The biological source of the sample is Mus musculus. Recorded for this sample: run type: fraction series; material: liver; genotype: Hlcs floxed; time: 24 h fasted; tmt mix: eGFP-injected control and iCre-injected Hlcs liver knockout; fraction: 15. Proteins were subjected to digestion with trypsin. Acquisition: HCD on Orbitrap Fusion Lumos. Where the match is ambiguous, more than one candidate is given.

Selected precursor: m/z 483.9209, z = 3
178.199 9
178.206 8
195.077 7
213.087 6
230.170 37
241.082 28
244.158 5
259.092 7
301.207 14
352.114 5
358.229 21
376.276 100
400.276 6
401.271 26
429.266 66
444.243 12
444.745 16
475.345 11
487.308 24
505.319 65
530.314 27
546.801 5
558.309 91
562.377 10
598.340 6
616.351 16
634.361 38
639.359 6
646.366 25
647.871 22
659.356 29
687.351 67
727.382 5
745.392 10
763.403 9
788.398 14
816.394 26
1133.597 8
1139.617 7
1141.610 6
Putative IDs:
  (+229.16)-AGAEEEEEK(+229.16) (prob. 0.99)
Calculated mass: 1448.7400 Da
Error: +0.6 ppm
Matched intensity: 80%
Bonds covered: 8 of 8
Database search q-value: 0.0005
Species: Mus musculus
Measured neutral mass: 1448.741 Da
Stretches of unproven order: none
Fragment matches:
230.170  tag ion
241.082  EE-H2O internal
244.158  y2-H2O 2+
259.092  EE internal
301.207  b1
358.229  b2
376.276  y1
401.271  a3
429.266  b3
487.308  y2-H2O
505.319  y2
530.314  a4
558.309  b4
616.351  y3-H2O
634.361  y3
659.356  a5
687.351  b5
745.392  y4-H2O
763.403  y4
788.398  a6
816.394  b6